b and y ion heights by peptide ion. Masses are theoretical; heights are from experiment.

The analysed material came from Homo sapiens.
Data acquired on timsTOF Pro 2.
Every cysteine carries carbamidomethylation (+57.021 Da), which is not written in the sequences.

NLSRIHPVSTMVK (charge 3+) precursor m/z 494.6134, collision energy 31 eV
236.137  9% (b4^2) / 246.181  8% (y2) / 315.166  8% (b3) / 361.209  22% (b6^2) / 377.222  13% (y3) /
381.215  19% (y7^2) / 409.735  26% (b7^2) / 449.744  12% (y8^2) / 459.269  58% (b8^2) / 471.267  41% (b4) /
478.269  10% (y4) / 502.785  13% (b9^2) / 506.286  7% (y9^2) / 553.309  22% (b10^2) / 565.301  30% (y5) /
584.337  9% (y10^2) / 584.351  33% (b5) / 618.830  9% (b11^2) / 627.853  21% (y11^2) / 664.370  18% (y6) /
668.364  6% (b12^2) / 684.395  10% (y12^2) / 721.410  100% (b6) / 761.423  44% (y7) / 818.463  4% (b7) /
898.482  5% (y8) / 917.532  8% (b8) / 1004.564  4% (b9) / 1011.566  6% (y9) / 1105.611  12% (b10) /
1236.652  6% (b11)

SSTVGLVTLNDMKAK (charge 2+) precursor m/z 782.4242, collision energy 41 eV
276.119  34% (b3) / 346.245  26% (y3) / 375.187  37% (b4) / 432.209  54% (b5) / 477.285  31% (y4) /
545.293  100% (b6) / 592.312  41% (y5) / 644.361  36% (b7) / 706.355  27% (y6) / 745.409  22% (b8) /
819.439  27% (y7) / 920.487  73% (y8) / 1019.555  42% (y9) / 1132.639  33% (y10) / 1189.661  43% (y11) /
1288.729  30% (y12)

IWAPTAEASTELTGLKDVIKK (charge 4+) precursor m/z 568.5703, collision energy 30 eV
275.208  46% (y2) / 371.208  57% (b3) / 501.321  96% (y9^2) / 557.863  100% (y10^2) / 569.308  53% (b5) /
602.387  45% (y5) / 622.385  49% (y11^2) / 640.345  65% (b6) / 672.909  33% (y12^2) / 716.424  73% (y13^2) /
730.482  62% (y6) / 751.943  43% (y14^2) / 769.388  36% (b7) / 816.464  61% (y15^2) / 840.425  54% (b8) /
900.588  55% (y8) / 902.507  88% (y17^2) / 951.033  59% (y18^2) / 1001.635  48% (y9) / 1114.719  26% (y10)

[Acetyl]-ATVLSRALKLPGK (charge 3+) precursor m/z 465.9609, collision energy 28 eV
215.103  34% (b2) / 301.187  100% (y3) / 314.171  27% (b3) / 414.271  31% (y4) / 427.255  38% (b4) /
441.798  54% (y8^2) / 485.314  54% (y9^2) / 541.856  43% (y10^2) / 542.366  85% (y5) / 548.348  42% (b10^2) /
591.390  36% (y11^2) / 641.914  52% (y12^2) / 655.450  31% (y6) / 670.388  14% (b6) / 726.487  15% (y7) /
741.425  15% (b7) / 854.509  26% (b8) / 882.588  34% (y8) / 1082.704  28% (y10)

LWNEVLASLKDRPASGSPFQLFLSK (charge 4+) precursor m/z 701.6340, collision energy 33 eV
300.171  36% (b2) / 347.229  41% (y3) / 494.297  29% (y4) / 543.256  35% (b4) / 607.381  56% (y5) /
735.440  30% (y6) / 755.409  26% (b6) / 767.922  68% (y14^2) / 797.441  68% (b14^2) / 825.436  41% (y15^2) /
882.508  40% (y7) / 912.984  100% (b17^2) / 913.478  46% (b8) / 946.025  58% (y17^2) / 961.510  30% (b18^2) /
989.541  44% (y18^2) / 1025.060  70% (y19^2) / 1026.562  65% (b9) / 1081.602  44% (y20^2) / 1123.615  35% (y10) /
1131.136  53% (y21^2) / 1155.616  59% (b21^2) / 1195.658  78% (y22^2)

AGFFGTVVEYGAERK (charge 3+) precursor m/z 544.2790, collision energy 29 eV
276.134  13% (b3) / 362.193  77% (y6^2) / 423.203  87% (b4) / 476.248  54% (y8^2) / 503.294  43% (y4) /
525.783  43% (y9^2) / 560.315  86% (y5) / 576.306  63% (y10^2) / 604.817  66% (y11^2) / 678.351  69% (y12^2) /
680.340  5% (b7) / 723.378  53% (y6) / 751.886  66% (y13^2) / 780.396  96% (y14^2) / 852.421  44% (y7) /
951.489  100% (y8) / 1050.558  46% (y9) / 1151.605  17% (y10) / 1208.627  43% (y11)